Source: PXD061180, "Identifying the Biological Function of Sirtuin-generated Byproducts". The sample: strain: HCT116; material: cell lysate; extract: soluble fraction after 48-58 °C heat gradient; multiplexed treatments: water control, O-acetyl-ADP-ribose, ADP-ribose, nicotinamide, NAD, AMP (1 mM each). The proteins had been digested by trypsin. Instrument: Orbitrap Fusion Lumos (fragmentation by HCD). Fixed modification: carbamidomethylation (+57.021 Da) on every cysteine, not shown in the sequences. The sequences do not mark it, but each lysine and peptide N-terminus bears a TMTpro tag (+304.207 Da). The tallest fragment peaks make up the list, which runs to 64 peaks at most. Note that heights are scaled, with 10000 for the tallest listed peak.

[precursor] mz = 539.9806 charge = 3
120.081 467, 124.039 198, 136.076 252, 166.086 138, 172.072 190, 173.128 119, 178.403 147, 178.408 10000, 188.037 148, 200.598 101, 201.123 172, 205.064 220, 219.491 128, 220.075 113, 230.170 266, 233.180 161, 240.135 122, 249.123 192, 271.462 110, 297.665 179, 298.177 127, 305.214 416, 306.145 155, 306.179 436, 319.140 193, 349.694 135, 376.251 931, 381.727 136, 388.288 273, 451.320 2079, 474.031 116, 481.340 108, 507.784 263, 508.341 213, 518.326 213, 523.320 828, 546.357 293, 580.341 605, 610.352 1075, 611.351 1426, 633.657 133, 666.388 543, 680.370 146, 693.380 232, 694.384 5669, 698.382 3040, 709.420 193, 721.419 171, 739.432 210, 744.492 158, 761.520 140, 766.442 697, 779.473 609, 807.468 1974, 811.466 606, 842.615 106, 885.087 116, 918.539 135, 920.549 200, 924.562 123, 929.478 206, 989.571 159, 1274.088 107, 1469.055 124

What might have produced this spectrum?
#1 AFGNILSCK (99%)

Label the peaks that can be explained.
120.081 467 [F immonium], 124.039 198 [n/a], 136.076 252 [n/a], 166.086 138 [n/a], 172.072 190 [int. GN], 173.128 119 [int. LS-CO], 178.403 147 [n/a], 178.408 10000 [n/a], 188.037 148 [n/a], 200.598 101 [n/a], 201.123 172 [int. LS], 205.064 220 [n/a], 219.491 128 [n/a], 220.075 113 [n/a], 230.170 266 [n/a], 233.180 161 [n/a], 240.135 122 [n/a], 249.123 192 [n/a], 271.462 110 [n/a], 297.665 179 [y2-NH3²⁺], 298.177 127 [n/a], 305.214 416 [tag ion], 306.145 155 [n/a], 306.179 436 [y2²⁺], 319.140 193 [int. FGN], 349.694 135 [y3²⁺], 376.251 931 [b1], 381.727 136 [n/a], 388.288 273 [n/a], 451.320 2079 [y1], 474.031 116 [n/a], 481.340 108 [n/a], 507.784 263 [n/a], 508.341 213 [n/a], 518.326 213 [n/a], 523.320 828 [b2], 546.357 293 [n/a], 580.341 605 [b3], 610.352 1075 [n/a], 611.351 1426 [y2], 633.657 133 [n/a], 666.388 543 [a4], 680.370 146 [y3-H2O], 693.380 232 [n/a], 694.384 5669 [b4], 698.382 3040 [y3], 709.420 193 [n/a], 721.419 171 [n/a], 739.432 210 [n/a], 744.492 158 [n/a], 761.520 140 [n/a], 766.442 697 [n/a], 779.473 609 [a5], 807.468 1974 [b5], 811.466 606 [y4], 842.615 106 [n/a], 885.087 116 [n/a], 918.539 135 [n/a], 920.549 200 [b6], 924.562 123 [n/a], 929.478 206 [n/a], 989.571 159 [b7-H2O], 1274.088 107 [n/a], 1469.055 124 [n/a]

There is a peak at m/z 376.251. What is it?
That's b1 at m/z 376.251, in other words the first residue (A), charge 1+.

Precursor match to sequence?
Since the calculated m/z is 539.9808, the error works out to -0.4 ppm.